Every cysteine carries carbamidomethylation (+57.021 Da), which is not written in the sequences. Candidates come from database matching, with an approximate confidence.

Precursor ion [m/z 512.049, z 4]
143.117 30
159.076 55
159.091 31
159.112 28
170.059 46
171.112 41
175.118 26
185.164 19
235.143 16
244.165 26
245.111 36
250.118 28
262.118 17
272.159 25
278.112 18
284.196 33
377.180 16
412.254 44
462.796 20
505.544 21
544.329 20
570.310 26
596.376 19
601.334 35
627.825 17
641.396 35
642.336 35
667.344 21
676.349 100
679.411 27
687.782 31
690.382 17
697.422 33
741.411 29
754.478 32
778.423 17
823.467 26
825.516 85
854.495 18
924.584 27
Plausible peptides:
1. SAIKPVTFNYVALTKPAPK, probability 99%
Modified residues: none
Formula: C97H157N23O25
Explained intensity: 54%
Cleavages seen: 12 of 18
Residues whose order the peaks leave open: S1-A2, P5-V6, F8-N9, T14-K15, P16-A17, P18-K19
Labelled peaks: 143.117 = internal-VA-CO, 159.076 = b2, 171.112 = internal-VA, 244.165 = y2, 250.118 = internal-NY-CO, 262.118 = internal-FN, 272.159 = b3, 278.112 = internal-NY, 284.196 = internal-VAL, 377.180 = internal-NYV, 412.254 = y4, 462.796 = y9 2+, 544.329 = y10 2+, 596.376 = b6, 641.396 = y6, 679.411 = b7-H2O, 697.422 = b7, 754.478 = y7, 823.467 = y15 2+, 825.516 = y8, 924.584 = y9

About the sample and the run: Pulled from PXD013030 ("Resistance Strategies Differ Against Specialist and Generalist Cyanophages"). Recorded for this sample: organism: Synechococcus; treatment: cyanophage infection. The digest was prepared with trypsin. Fragmentation by HCD; spectra measured on Q Exactive.